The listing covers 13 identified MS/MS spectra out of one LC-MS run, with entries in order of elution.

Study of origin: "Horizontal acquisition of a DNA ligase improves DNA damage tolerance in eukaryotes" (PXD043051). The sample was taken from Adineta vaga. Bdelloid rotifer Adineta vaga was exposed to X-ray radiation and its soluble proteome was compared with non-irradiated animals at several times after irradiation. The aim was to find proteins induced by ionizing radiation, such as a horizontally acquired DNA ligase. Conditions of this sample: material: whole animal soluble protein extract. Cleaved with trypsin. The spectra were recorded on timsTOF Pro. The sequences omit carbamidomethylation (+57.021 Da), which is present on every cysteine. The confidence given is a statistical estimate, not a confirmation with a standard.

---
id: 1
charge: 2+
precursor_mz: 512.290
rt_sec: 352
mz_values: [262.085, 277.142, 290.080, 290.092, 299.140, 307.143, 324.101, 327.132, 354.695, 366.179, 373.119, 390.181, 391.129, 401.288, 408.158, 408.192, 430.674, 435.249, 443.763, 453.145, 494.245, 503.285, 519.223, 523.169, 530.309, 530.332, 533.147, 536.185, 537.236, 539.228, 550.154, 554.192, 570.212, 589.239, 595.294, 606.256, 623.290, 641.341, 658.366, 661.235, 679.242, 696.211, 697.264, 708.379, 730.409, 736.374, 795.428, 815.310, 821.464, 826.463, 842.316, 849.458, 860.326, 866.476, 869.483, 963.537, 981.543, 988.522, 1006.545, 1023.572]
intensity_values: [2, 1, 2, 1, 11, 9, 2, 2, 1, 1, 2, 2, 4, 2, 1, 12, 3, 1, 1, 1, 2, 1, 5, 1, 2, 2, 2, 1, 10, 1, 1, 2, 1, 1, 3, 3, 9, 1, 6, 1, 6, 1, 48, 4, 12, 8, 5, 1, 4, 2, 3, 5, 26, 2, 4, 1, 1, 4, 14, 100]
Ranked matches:
1) HRAEEIIR (0.90)
Monoisotopic mass: 1022.5621 Da
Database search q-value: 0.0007
Annotated peaks: {"b2-NH3+": 277.142, "y3+": 401.288, "y7-NH3++": 435.249, "y7++": 443.763, "b4+": 494.245, "p-H2O++": 503.285, "y4+": 530.332, "a5+": 595.294, "b5+": 623.290, "a6+": 708.379, "y6+": 730.409, "b6+": 736.374, "a7+": 821.464, "b7+": 849.458, "y7-NH3+": 869.483, "p+": 1023.572}

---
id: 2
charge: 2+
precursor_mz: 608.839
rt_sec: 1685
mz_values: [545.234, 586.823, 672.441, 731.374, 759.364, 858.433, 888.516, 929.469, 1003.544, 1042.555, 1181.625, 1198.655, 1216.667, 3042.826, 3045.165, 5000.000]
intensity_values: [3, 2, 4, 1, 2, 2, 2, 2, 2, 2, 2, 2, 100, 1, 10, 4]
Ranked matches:
1) GRDTDTLVAIR (0.90)
Monoisotopic mass: 1215.6571 Da
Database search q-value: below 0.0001
Annotated peaks: {"b5+": 545.234, "y6+": 672.441, "a7+": 731.374, "b7+": 759.364, "b8+": 858.433, "y8+": 888.516, "b9+": 929.469, "y9+": 1003.544, "b10+": 1042.555, "p+": 1216.667}

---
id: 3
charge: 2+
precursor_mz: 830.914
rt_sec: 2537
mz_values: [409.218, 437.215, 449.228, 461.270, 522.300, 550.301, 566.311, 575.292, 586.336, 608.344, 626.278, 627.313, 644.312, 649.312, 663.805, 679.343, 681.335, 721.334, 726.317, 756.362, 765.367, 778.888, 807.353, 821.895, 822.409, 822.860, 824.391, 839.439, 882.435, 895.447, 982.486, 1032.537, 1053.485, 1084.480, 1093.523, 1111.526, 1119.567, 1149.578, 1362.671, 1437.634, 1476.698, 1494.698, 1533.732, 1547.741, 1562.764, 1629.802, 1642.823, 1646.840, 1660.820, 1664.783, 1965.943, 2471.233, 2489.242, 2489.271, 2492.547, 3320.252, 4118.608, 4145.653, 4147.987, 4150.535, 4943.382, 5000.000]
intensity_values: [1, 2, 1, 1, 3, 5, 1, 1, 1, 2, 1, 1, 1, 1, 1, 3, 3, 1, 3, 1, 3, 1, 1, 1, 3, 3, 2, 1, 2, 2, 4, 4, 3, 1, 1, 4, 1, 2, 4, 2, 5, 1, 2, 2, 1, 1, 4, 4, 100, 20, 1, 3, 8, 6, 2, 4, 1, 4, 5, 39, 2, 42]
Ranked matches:
1) LADHIESGTEFSLNK (0.90)
Monoisotopic mass: 1659.8104 Da
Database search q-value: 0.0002
Annotated peaks: {"a4+": 409.218, "b4+": 437.215, "y4+": 461.270, "a5+": 522.300, "b5+": 550.301, "y5+": 608.344, "b6+": 679.343, "y12++": 681.335, "y14-H2O++": 765.367, "p-H2O++": 821.895, "p-NH3++": 822.409, "y8+": 895.447, "y9+": 982.486, "b10+": 1053.485, "y10-H2O+": 1093.523, "y10+": 1111.526, "y13+": 1476.698, "y14+": 1547.741, "p+": 1660.820}

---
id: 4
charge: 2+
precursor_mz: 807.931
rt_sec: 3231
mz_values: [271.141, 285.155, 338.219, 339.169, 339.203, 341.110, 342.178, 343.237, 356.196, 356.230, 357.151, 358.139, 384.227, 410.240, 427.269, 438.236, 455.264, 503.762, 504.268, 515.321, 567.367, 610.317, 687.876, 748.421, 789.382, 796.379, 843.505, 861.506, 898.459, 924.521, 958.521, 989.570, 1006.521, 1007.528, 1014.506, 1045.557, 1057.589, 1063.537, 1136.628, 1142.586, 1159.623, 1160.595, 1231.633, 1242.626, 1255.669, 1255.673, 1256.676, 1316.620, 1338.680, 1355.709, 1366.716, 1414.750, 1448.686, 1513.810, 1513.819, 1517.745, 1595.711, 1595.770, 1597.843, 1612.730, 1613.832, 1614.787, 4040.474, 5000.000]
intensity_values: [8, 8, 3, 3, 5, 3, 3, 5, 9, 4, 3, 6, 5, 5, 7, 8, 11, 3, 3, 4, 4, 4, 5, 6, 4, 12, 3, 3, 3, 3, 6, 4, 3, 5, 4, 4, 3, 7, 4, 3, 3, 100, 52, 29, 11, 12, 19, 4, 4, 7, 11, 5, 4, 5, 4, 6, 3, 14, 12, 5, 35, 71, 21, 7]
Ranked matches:
1) VNGIAPGPIADTAGFSK (0.99)
Monoisotopic mass: 1613.8413 Da
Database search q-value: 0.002
Annotated peaks: {"b3+": 271.141, "internal NGI": 285.155, "internal GIAP": 339.203, "internal NGIA": 356.196, "a4+": 356.230, "b4+": 384.227, "a5+": 427.269, "y4+": 438.236, "b5+": 455.264, "y10++": 503.762, "y10++ isotope": 504.268, "y6+": 610.317, "y8+": 796.379, "y10+": 1006.521, "y11+": 1063.537, "y12-H2O+": 1142.586, "b13-H2O+": 1159.623, "y12+": 1160.595, "y13+": 1231.633}

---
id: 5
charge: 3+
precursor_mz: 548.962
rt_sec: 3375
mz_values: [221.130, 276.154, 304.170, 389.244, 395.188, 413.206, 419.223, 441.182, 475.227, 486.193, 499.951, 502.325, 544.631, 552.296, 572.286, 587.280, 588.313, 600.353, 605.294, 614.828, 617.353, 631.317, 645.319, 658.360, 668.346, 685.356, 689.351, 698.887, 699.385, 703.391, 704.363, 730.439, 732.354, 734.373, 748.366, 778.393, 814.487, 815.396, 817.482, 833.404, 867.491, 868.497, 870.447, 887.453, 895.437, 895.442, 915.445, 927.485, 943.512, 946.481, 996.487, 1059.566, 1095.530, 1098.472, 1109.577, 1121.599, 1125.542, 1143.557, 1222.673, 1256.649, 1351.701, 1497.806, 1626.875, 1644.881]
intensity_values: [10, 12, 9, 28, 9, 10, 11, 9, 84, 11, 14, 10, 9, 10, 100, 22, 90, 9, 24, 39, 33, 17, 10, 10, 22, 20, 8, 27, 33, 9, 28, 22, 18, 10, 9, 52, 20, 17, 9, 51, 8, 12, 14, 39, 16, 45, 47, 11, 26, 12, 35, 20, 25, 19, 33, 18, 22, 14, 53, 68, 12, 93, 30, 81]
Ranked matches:
1) FTFRPEHLDILEK (0.99)
Monoisotopic mass: 1643.8671 Da
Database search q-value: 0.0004
Annotated peaks: {"a2+": 221.130, "y2+": 276.154, "y3+": 389.244, "y4+": 502.325, "b4+": 552.296, "b9++": 572.286, "y5+": 617.353, "y11++": 698.887, "y11++ isotope": 699.385, "y6+": 730.439, "b6+": 778.393, "y7+": 867.491, "a7+": 887.453, "b7+": 915.445, "b9-H2O+": 1125.542, "b9+": 1143.557, "b10+": 1256.649, "y12+": 1497.806, "p+": 1644.881}

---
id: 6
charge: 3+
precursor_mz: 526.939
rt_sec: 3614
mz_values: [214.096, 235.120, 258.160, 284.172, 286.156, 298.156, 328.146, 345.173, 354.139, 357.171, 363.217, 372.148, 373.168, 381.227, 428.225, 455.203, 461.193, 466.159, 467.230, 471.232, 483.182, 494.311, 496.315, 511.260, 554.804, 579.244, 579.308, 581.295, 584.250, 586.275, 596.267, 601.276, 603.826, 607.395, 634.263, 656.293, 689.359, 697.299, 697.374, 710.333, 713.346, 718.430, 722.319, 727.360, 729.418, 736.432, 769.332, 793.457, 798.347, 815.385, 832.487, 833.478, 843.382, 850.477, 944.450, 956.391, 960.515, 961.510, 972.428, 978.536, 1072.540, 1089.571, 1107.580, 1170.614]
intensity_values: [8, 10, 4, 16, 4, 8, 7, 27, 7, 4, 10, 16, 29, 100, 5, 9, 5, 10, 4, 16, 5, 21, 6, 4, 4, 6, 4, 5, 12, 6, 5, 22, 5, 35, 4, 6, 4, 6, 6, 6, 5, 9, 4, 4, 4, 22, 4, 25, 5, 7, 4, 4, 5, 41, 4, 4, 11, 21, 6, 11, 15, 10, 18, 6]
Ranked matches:
1) WWVEQGGELLPHK (0.99)
Monoisotopic mass: 1577.7991 Da
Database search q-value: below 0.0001
Annotated peaks: {"internal PH": 235.120, "internal WV-CO": 258.160, "y2+": 284.172, "internal WV": 286.156, "a2+": 345.173, "y3-H2O+": 363.217, "b2+": 373.168, "y3+": 381.227, "y4+": 494.311, "b4+": 601.276, "y11++": 603.826, "y5+": 607.395, "y6-H2O+": 718.430, "y6+": 736.432, "b6-NH3+": 769.332, "y7+": 793.457, "a7+": 815.385, "b7+": 843.382, "y8+": 850.477, "y9-H2O+": 960.515, "y9-NH3+": 961.510, "b8+": 972.428, "y9+": 978.536, "y10-H2O+": 1089.571, "y10+": 1107.580}

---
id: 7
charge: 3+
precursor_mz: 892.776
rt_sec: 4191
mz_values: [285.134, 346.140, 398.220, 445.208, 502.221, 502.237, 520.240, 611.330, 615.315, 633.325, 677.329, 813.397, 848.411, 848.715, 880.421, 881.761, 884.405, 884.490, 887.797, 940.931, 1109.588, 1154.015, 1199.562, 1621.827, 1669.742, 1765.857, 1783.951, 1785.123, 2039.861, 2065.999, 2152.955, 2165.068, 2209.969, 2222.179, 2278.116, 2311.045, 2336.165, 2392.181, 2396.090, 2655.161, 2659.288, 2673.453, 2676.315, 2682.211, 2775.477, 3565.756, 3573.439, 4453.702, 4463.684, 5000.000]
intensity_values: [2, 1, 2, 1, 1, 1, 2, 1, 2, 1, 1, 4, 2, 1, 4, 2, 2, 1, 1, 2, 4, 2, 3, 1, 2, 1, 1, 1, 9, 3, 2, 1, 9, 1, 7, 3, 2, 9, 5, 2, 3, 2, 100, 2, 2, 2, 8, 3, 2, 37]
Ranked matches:
1) FHLNVEEANLEGVDPAKPFYMQK (0.90)
Monoisotopic mass: 2675.3054 Da
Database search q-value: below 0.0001
Annotated peaks: {"b2+": 285.134, "b3+": 398.220, "b5+": 611.330, "b12++": 677.329, "y6+": 813.397, "y9+": 1109.588, "y18+": 2065.999, "y19+": 2165.068, "y21+": 2392.181, "p+": 2676.315}

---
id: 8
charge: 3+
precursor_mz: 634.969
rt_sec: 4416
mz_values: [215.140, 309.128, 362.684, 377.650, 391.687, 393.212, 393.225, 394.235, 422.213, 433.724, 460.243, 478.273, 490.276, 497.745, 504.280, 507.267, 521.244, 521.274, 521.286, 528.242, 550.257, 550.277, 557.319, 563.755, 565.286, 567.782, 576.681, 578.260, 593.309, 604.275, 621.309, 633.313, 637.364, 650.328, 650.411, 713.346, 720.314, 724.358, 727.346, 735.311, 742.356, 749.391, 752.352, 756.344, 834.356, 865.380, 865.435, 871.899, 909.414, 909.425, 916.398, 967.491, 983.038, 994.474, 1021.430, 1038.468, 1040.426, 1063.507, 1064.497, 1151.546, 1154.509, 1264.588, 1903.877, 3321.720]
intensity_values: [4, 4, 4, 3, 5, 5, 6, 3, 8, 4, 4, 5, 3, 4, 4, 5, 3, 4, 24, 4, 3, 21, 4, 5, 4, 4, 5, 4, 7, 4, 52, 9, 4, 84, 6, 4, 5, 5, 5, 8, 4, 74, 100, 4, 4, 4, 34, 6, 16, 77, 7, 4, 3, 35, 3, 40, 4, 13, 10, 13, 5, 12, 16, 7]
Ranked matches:
1) NHGIGAAMLECVEQFAR (0.99)
Monoisotopic mass: 1901.8876 Da
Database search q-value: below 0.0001
Annotated peaks: {"b3+": 309.128, "y3+": 393.225, "b4+": 422.213, "b10++": 497.745, "y4+": 521.286, "b6+": 550.277, "b7-NH3+": 604.275, "b7+": 621.309, "y5+": 650.328, "a8+": 724.358, "b8-NH3+": 735.311, "y6+": 749.391, "b8+": 752.352, "b9+": 865.435, "y7+": 909.425, "b10+": 994.474, "y8-NH3+": 1021.430, "y8+": 1038.468, "y9+": 1151.546, "b11+": 1154.509, "y10-H2O+": 1264.588}

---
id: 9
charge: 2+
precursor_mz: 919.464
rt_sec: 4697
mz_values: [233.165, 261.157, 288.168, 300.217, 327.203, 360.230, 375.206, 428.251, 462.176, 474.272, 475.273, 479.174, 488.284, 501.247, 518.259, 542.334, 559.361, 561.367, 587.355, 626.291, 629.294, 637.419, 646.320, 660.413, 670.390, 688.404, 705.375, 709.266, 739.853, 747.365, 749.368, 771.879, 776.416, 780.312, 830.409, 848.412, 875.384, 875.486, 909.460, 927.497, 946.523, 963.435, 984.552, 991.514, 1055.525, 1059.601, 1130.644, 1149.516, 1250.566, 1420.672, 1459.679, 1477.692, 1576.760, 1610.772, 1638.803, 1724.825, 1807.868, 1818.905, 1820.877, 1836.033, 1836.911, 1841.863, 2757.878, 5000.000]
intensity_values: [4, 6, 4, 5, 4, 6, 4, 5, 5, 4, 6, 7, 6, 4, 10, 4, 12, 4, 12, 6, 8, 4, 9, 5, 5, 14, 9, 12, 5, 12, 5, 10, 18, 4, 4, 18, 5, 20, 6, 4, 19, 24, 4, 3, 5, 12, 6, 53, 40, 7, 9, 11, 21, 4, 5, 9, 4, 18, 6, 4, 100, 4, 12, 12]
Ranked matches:
1) LFVGGLTWDTTQDDLR via the M+1 peak (0.90)
Monoisotopic mass: 1835.9054 Da
Annotated peaks: {"a2+": 233.165, "b2+": 261.157, "internal VGGL": 327.203, "b3+": 360.230, "b5+": 474.272, "y4+": 518.259, "a6+": 559.361, "b6+": 587.355, "y5-NH3+": 629.294, "y5+": 646.320, "a7+": 660.413, "b7-H2O+": 670.390, "b7+": 688.404, "y6+": 747.365, "y7-H2O+": 830.409, "y7+": 848.412, "y8+": 963.435, "y9+": 1149.516, "y10+": 1250.566, "y12+": 1420.672, "y13-H2O+": 1459.679, "y13+": 1477.692, "y14+": 1576.760, "p+": 1836.911}

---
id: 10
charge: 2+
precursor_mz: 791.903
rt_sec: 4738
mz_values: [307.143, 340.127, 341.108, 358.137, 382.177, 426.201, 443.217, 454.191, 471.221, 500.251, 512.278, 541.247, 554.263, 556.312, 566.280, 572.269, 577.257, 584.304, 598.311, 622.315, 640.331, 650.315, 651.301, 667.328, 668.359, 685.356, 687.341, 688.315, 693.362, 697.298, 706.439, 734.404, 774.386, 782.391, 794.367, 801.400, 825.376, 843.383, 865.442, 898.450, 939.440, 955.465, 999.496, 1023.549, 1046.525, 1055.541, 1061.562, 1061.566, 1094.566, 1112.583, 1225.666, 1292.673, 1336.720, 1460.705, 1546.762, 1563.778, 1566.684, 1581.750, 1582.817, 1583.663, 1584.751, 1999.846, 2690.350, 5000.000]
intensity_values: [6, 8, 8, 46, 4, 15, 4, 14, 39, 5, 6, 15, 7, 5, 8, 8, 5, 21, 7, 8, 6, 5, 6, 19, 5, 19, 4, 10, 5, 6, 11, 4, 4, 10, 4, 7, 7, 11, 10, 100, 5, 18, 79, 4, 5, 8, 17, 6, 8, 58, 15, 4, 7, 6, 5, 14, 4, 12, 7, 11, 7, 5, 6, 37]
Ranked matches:
1) DNQLLTPLFYACK (0.99)
Monoisotopic mass: 1581.7861 Da
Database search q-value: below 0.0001
Annotated peaks: {"y2+": 307.143, "b3-H2O+": 340.127, "b3-NH3+": 341.108, "b3+": 358.137, "internal FYA": 382.177, "b4-NH3+": 454.191, "b4+": 471.221, "y8++": 500.251, "y4+": 541.247, "a5+": 556.312, "b5+": 584.304, "y11-H2O++": 668.359, "b6+": 685.356, "y5+": 688.315, "y6+": 801.400, "y7+": 898.450, "y8+": 999.496, "y9-H2O+": 1094.566, "y9+": 1112.583, "y10+": 1225.666}
Likely interfering peptide: QQTLEDQIVAANPVLEAYGNAK/3 at m/z 791.41, with b7+ 843.383, y8+ 865.442, b9+ 1055.541, y10+ 1061.562

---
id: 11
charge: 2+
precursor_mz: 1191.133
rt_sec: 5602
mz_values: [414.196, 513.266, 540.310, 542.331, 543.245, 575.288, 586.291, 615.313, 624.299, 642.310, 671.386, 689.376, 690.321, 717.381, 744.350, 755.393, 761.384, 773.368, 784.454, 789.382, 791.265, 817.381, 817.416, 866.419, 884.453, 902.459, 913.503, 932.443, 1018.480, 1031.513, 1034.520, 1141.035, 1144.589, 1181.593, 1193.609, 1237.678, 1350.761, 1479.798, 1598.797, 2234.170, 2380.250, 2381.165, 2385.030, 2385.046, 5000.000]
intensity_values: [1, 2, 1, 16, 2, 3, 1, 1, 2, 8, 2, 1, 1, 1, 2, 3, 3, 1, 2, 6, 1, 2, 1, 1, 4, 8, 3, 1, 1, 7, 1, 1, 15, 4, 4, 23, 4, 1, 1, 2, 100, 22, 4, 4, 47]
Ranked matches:
1) VDLGQEFIELPQVELEPGGALK (0.90)
Monoisotopic mass: 2380.2526 Da
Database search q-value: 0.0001
Annotated peaks: {"internal DLGQ": 414.196, "b5+": 513.266, "y6+": 542.331, "b6-H2O+": 624.299, "b6+": 642.310, "a7+": 761.384, "y8+": 784.454, "b7+": 789.382, "b8-H2O+": 884.453, "b8+": 902.459, "y9+": 913.503, "b9+": 1031.513, "b10+": 1144.589, "y12+": 1237.678, "y13+": 1350.761, "y14+": 1479.798}

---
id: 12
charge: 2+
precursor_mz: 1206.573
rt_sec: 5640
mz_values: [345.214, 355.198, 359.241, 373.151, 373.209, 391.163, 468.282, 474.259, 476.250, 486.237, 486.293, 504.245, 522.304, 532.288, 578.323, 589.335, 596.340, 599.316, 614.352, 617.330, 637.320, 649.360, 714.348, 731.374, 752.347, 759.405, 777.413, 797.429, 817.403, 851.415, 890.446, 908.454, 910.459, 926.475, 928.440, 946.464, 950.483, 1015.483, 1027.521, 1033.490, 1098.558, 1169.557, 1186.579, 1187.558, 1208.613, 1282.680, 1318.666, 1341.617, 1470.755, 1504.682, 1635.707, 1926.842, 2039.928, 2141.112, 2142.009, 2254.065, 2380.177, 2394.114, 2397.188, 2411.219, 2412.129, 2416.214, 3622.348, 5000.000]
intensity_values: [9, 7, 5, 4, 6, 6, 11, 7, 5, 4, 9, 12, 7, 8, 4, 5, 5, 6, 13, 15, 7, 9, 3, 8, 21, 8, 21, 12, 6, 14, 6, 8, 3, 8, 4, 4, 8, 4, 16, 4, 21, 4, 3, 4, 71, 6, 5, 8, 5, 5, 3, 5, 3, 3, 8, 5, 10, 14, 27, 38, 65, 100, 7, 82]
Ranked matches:
1) SALTLQYMYDEFVVDYEPTK (0.99)
Monoisotopic mass: 2411.1243 Da
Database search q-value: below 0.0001
Annotated peaks: {"y3+": 345.214, "b4-H2O+": 355.198, "b4+": 373.209, "b5-H2O+": 468.282, "y4+": 474.259, "b5+": 486.293, "b6-H2O+": 596.340, "b6+": 614.352, "y5+": 637.320, "y6+": 752.347, "b7-H2O+": 759.405, "b7+": 777.413, "y7+": 851.415, "b8-H2O+": 890.446, "b8+": 908.454, "y8+": 950.483, "y11+": 1341.617, "y12+": 1504.682, "y15+": 1926.842, "y16+": 2039.928, "y18+": 2254.065, "p+": 2412.129}

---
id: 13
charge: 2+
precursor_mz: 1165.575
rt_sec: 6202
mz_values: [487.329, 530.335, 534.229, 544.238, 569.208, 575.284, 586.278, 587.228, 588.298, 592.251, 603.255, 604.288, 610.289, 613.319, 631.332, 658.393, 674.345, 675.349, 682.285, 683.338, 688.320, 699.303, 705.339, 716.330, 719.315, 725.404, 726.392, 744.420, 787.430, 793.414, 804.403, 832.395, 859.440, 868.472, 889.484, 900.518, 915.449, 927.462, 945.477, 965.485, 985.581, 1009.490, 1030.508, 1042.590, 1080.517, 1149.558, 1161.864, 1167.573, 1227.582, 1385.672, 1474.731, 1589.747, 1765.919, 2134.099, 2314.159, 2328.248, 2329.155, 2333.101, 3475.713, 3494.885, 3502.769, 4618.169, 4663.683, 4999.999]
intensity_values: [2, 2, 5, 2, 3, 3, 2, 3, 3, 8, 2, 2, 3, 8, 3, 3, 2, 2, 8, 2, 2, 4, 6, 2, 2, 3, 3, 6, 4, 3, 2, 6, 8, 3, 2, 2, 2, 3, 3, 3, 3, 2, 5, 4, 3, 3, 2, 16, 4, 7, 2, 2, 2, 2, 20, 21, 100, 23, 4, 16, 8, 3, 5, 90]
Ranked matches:
1) LLLDMMDLSAFDFLIGNMDR (0.90)
Monoisotopic mass: 2329.1156 Da
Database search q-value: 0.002
Annotated peaks: {"y5+": 592.251, "y6+": 705.339, "a7+": 804.403, "b7+": 832.395, "b8-H2O+": 927.462, "b8+": 945.477, "y8+": 965.485, "y9+": 1080.517, "y10+": 1227.582}